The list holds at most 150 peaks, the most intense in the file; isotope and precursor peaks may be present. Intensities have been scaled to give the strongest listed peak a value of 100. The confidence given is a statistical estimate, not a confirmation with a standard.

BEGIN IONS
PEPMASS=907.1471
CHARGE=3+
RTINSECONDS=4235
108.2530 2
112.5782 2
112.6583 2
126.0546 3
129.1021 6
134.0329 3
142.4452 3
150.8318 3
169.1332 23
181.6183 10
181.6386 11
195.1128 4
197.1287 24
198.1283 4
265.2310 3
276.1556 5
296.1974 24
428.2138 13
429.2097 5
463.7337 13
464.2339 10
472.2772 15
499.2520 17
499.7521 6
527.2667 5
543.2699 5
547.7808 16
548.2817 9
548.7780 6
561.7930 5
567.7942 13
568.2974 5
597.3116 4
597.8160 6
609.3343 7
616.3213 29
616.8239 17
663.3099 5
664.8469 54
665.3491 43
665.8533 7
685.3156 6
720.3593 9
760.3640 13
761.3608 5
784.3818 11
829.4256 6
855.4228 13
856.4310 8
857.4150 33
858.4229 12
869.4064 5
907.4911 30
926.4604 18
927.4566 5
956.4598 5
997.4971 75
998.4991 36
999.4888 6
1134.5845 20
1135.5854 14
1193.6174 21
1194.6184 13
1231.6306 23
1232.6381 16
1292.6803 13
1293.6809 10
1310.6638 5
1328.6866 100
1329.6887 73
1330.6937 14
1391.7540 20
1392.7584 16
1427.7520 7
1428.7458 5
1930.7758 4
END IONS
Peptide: KPEDGSAVAAAPVVVPPPVEEAHPVEK (confident)
Elemental formula: C122H195N31O39 | Monoisotopic mass: 2718.4228 Da | Mass error: -1.2 ppm | Intensity explained: 82% | Species: Arabidopsis thaliana | Observed mass: 2718.419 Da | Order not fixed by the main ion series: K1-A7, P18-A22, P24-V25, E26-K27
Annotated peaks: 1328.6866 y12, 997.4971 b11, 1329.6887 y12+i, 664.8469 y12(2+), 665.3491 y12(2+)+i, 998.4991 b11+i, 616.3213 y11(2+), 197.1287 internal PV, 296.1974 internal PVV, 1231.6306 y11, 169.1332 internal PV-28, 1193.6174 b13, 1134.5845 y10, 1391.7540 b15, 926.4604 b10, 499.2520 b11(2+), 616.8239 y11(2+)+i, 1392.7584 b15+i, 547.7808 b12(2+), 1232.6381 y11+i, 472.2772 y4, 1330.6937 y12+2i, 1135.5854 y10+i, 855.4228 b9, 463.7337 b10(2+), 567.7942 y10(2+), 1292.6803 b14, 428.2138 b9(2+), 1194.6184 b13+i, 784.3818 b8, 1293.6809 b14+i, 464.2339 b10(2+)+i, 548.2817 b12(2+)+i, 856.4310 b9+i, 609.3343 y5, 1427.7520 y13, 665.8533 y12(2+)+2i, 499.7521 b11(2+)+i, 685.3156 b7, 129.1021 y1-18, 276.1556 y2, 1310.6638 y12-18, 663.3099 internal PVEEAH, 568.2974 y10(2+)+i, 927.4566 b10+i, 1428.7458 y13+i, 597.3116 b13(2+), 195.1128 internal PP

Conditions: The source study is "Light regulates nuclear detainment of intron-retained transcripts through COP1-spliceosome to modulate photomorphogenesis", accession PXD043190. The analysed material came from Arabidopsis thaliana. Sample details: genotype: DCS1 overexpression (YFP tag); treatment: immunoprecipitation bait DCS1 (YFP tag). Proteins were subjected to digestion with trypsin. How were the spectra acquired? On Orbitrap Fusion, using HCD.